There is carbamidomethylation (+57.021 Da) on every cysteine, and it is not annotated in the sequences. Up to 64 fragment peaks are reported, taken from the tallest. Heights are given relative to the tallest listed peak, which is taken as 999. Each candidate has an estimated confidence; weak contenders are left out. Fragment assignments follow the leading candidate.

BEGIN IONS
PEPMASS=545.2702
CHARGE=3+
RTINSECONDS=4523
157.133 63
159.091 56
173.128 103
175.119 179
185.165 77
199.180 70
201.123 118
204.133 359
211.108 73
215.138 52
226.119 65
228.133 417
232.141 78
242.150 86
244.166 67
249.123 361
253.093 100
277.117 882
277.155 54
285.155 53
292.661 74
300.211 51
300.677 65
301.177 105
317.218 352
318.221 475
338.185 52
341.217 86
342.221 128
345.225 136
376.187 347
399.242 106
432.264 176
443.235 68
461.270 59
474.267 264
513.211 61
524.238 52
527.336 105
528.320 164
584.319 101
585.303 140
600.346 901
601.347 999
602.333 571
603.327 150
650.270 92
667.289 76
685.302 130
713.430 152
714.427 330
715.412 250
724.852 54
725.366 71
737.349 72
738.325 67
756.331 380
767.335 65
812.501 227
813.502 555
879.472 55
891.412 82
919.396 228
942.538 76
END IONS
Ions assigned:
mz,ion
175.119,y1+ +R
232.141,y2+ +G
345.225,y3+ +L
474.267,y4+ +E
602.333,y5+ +Q
715.412,y6+ +L
253.093,b2+ +DH
513.211,b4+ +PY
685.302,b6+ +TA
756.331,b7+ +A
919.396,b8+ +Y
584.319,y5-H2O+
585.303,y5-NH3+
292.661,y5-H2O++
667.289,b6-H2O+
738.325,b7-H2O+
Possible peptides:
  DHPYTAAYLQELGR: 99%
Elemental formula: C73H108N20O23 | Theoretical neutral mass: 1632.7896 Da | Bond coverage: 10 of 13 | From protein: peptidyl-tRNA hydrolase (Ptrhd1, G3GXN8) | Neutral mass: 1632.789 Da
Another precursor seems to contribute: FEVIPQSIR [z=2] - b2+ 277.117, b3+ 376.187, y5+ 600.346, y6+ 713.430, y7+ 812.501

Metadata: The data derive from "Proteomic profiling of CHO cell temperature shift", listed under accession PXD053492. This one is from Cricetulus griseus. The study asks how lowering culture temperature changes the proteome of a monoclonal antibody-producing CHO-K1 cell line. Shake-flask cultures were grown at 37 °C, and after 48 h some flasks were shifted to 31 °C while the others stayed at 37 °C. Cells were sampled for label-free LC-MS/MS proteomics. The sample: strain: CHO-K1 (monoclonal antibody producing); material: cells; medium: SFM-II; treatment: temperature shift to 31 °C. Protease used: trypsin. MS instrument: Orbitrap Eclipse | fragmentation: HCD.